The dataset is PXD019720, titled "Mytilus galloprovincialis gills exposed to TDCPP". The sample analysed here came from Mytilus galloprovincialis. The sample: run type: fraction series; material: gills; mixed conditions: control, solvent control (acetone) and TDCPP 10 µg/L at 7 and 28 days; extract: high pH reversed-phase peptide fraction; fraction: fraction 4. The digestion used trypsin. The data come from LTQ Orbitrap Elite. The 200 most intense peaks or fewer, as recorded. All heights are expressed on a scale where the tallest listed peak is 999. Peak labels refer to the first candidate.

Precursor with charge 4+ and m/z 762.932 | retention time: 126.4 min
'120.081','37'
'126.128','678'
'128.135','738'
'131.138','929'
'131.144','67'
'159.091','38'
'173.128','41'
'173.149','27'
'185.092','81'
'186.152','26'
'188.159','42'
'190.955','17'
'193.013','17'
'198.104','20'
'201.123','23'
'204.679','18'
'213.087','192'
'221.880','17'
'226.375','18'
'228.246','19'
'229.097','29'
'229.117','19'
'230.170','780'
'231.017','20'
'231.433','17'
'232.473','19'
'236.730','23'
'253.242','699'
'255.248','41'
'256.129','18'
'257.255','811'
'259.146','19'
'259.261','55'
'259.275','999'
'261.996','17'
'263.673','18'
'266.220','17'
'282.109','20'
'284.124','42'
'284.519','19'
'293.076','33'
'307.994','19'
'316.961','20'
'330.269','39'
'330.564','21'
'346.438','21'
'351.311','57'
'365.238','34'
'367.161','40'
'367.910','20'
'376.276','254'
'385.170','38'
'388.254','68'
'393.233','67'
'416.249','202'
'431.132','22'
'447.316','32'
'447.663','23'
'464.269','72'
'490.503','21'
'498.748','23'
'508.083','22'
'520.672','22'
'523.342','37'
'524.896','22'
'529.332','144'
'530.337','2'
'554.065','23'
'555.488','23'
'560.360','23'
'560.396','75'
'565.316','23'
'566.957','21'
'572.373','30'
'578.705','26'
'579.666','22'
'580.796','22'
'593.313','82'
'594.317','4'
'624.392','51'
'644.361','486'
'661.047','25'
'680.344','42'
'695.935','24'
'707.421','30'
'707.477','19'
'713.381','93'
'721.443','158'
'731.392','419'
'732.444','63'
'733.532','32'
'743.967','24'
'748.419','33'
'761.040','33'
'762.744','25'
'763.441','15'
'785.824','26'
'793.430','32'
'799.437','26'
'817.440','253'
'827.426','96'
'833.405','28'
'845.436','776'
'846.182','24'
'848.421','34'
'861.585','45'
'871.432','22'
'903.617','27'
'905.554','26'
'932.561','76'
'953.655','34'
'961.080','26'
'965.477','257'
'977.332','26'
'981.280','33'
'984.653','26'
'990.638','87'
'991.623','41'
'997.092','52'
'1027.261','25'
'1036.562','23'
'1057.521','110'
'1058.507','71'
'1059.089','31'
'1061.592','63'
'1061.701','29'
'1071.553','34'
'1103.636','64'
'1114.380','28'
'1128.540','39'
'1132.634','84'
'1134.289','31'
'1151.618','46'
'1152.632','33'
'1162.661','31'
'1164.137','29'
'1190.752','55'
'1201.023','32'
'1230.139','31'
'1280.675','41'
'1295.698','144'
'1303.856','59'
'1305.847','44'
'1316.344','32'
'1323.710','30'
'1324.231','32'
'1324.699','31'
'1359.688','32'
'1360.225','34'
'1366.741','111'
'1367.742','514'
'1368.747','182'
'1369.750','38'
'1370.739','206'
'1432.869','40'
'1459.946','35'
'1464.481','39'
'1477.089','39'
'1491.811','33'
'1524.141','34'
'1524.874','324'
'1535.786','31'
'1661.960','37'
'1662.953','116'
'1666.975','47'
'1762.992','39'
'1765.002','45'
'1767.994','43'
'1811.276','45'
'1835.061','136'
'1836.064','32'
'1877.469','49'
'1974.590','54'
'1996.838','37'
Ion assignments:
m/z 126.128: reporter ion
m/z 128.135: reporter ion
m/z 131.138: reporter ion
m/z 131.144: reporter ion
m/z 159.091: imm. W
m/z 230.170: intact tag
m/z 284.124: int. PDA
m/z 376.276: y1
m/z 385.170: int. PDAT
m/z 388.254: a1
m/z 416.249: b1
m/z 529.332: b2
m/z 530.337: b2+i
m/z 644.361: b3
m/z 713.381: b4-H2O
m/z 731.392: b4
m/z 733.532: y2
m/z 817.440: a5
m/z 827.426: b5-H2O
m/z 845.436: b5
m/z 861.585: y3
m/z 961.080: y10^2
m/z 990.638: y4
m/z 1057.521: b7
Candidates, best first: {"[+229.1629]-WLDSNPDATTEELK[+229.1629]EQK[+229.1629]K[+229.1629]": "near certain, 99%"}
Molecular formula: C124[13C]16H226N28[15N]4O42
Theoretical neutral mass: 3047.6951 Da
Share of listed intensity explained: 41%
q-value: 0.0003
From protein: Endoplasmic reticulum chaperone BIP (MGAL_10B043700, A0A8B6DZ82)
Position in protein: 654-671
Residues the ladder does not order: P6-D7, T9-K14